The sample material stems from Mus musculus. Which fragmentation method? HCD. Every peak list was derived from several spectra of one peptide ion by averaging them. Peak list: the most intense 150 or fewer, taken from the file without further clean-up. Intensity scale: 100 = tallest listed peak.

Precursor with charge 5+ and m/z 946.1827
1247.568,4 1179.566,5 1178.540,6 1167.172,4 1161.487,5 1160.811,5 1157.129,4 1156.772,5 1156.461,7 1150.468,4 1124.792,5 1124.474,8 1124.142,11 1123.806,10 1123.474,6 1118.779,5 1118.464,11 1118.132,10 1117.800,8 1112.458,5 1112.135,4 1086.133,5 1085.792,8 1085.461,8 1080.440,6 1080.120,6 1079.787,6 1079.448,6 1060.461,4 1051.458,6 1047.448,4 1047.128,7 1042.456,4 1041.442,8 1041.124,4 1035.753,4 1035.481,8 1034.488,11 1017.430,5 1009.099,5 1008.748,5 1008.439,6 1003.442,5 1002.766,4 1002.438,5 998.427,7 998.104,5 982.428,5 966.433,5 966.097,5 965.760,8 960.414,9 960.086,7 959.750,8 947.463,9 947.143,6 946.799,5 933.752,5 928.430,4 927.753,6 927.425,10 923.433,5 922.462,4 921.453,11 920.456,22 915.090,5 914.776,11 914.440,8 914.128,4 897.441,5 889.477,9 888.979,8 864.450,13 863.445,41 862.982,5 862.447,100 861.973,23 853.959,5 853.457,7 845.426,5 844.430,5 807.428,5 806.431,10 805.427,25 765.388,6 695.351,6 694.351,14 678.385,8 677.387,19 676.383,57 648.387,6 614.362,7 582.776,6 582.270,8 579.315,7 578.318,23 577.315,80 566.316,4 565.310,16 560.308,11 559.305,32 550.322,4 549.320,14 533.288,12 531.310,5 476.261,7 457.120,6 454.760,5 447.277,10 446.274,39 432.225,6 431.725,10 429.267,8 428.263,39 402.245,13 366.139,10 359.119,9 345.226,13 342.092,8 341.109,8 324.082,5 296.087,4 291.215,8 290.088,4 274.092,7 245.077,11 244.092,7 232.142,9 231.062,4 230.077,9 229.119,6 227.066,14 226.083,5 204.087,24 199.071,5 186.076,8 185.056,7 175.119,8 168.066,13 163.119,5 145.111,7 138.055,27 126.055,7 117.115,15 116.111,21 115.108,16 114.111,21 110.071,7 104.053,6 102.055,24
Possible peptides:
* [+144.1021]-SLTMVEDNEDDDEDGEELLHHHRGS[+79.9663]HC[+57.0215]S[+79.9663]GSGDPAEYNLR: 75%
* [+144.1021]-SLTMVEDNEDDDEDGEELLHHHRGS[+79.9663]HC[+57.0215]SGS[+79.9663]GDPAEYNLR: 10%
* something else: 15%
The fragments leave the site open.
Protein's organism: Mus musculus
Identified fragments, taking the likeliest candidate: 102.055 (E immonium), 104.053 (M immonium), 110.071 (H immonium), 114.111 (tag reporter), 115.108 (tag reporter), 116.111 (tag reporter), 117.115 (tag reporter), 145.111 (whole tag), 175.119 (y1), 226.083 (internal-NE-H2O), 227.066 (internal-ED-H2O), 229.119 (internal-VE), 230.077 (internal-DN), 231.062 (internal-DD), 232.142 (b1), 244.092 (internal-NE), 245.077 (internal-ED), 341.109 (internal-EDN-H2O), 345.226 (b2), 359.119 (internal-EDN), 402.245 (y3), 428.263 (b3-H2O), 429.267 (b3-H2O isotope), 431.725 (y7 2+), 432.225 (y7 2+ isotope), 446.274 (b3), 447.277 (b3 isotope), 549.320 (a4), 550.322 (a4 isotope), 559.305 (b4-H2O), 560.308 (b4-H2O isotope), 565.310 (y4), 566.316 (y4 isotope), 577.315 (b4), 578.318 (b4 isotope), 579.315 (b4 2nd isotope), 648.387 (a5), 676.383 (b5), 677.387 (b5 isotope), 678.385 (b5 2nd isotope), 694.351 (y5), 695.351 (y5 isotope), 765.388 (y6), 805.427 (b6), 806.431 (b6 isotope), 807.428 (b6 2nd isotope), 844.430 (y7-H2O), 845.426 (y7-H2O isotope), 862.447 (y7), 863.445 (y7 isotope), 864.450 (y7 2nd isotope), 920.456 (b7), 921.453 (b7 isotope), 922.462 (b7 2nd isotope), 1034.488 (b8), 1035.481 (b8 isotope), 1150.468 (y29 3+), 1178.540 (y11), 1247.568 (y12-H3PO4)